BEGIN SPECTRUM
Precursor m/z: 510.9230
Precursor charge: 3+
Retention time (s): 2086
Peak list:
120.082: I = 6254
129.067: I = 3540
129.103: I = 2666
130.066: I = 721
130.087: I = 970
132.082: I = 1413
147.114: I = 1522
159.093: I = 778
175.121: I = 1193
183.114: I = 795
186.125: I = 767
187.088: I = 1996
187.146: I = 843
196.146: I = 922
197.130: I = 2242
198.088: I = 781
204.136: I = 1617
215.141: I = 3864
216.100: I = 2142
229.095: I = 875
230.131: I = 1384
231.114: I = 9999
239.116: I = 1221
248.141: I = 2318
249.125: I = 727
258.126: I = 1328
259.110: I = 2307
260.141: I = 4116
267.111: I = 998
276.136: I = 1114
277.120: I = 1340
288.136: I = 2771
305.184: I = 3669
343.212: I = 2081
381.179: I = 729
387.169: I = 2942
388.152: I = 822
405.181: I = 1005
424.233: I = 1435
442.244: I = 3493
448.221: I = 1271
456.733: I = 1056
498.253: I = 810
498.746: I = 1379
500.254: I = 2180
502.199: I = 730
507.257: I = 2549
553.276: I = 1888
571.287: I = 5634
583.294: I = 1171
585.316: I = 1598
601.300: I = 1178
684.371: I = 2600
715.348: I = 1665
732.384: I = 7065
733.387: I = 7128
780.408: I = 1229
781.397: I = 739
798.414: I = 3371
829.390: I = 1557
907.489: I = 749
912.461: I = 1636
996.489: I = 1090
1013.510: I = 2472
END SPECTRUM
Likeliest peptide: QFEITNNLEHTGK (very strong)
Mods: none
Theoretical neutral mass: 1529.7474 Da
Matched intensity: 62%
Bond coverage: 11 of 12
Protein's organism: Trichoplusia ni
Observed mass: 1529.747 Da
Interpreted peaks: [(120.082, "immonium F"), (129.103, "y1-H2O"), (130.087, "y1-NH3"), (147.114, "y1"), (186.125, "y2-H2O"), (187.146, "IT-CO internal"), (197.130, "IT-H2O internal"), (198.088, "TN-H2O internal"), (204.136, "y2"), (215.141, "IT internal"), (216.100, "TN internal"), (229.095, "NN internal"), (239.116, "HT internal"), (248.141, "a2"), (249.125, "FE-CO internal"), (258.126, "b2-H2O"), (259.110, "b2-NH3"), (267.111, "EH internal"), (276.136, "b2"), (277.120, "FE internal"), (305.184, "y3"), (387.169, "b3-H2O"), (388.152, "b3-NH3"), (405.181, "b3"), (424.233, "y4-H2O"), (442.244, "y4"), (448.221, "y8-NH3++"), (456.733, "y8++"), (498.253, "y9-H2O++"), (498.746, "y9-NH3++"), (500.254, "b4-H2O"), (507.257, "y9++"), (553.276, "y5-H2O"), (571.287, "y5"), (601.300, "b5-H2O"), (684.371, "y6"), (715.348, "b6-H2O"), (780.408, "y7-H2O"), (781.397, "y7-NH3"), (798.414, "y7"), (829.390, "b7-H2O"), (912.461, "y8"), (996.489, "y9-NH3"), (1013.510, "y9")]

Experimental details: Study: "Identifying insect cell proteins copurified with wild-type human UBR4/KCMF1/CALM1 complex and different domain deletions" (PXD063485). Sample organism: Trichoplusia ni. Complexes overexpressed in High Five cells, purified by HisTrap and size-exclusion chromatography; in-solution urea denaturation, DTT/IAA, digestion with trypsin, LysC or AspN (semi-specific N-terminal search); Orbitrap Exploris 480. Sample details: strain: High Five cells; material: purified recombinant human UBR4/KCMF1/CALM1 complex with copurified insect proteins; extract: HisTrap affinity and size-exclusion purification. Enzyme used for proteolysis: trypsin. The measurements used Orbitrap Exploris 480 as the mass spectrometer and HCD for fragmentation.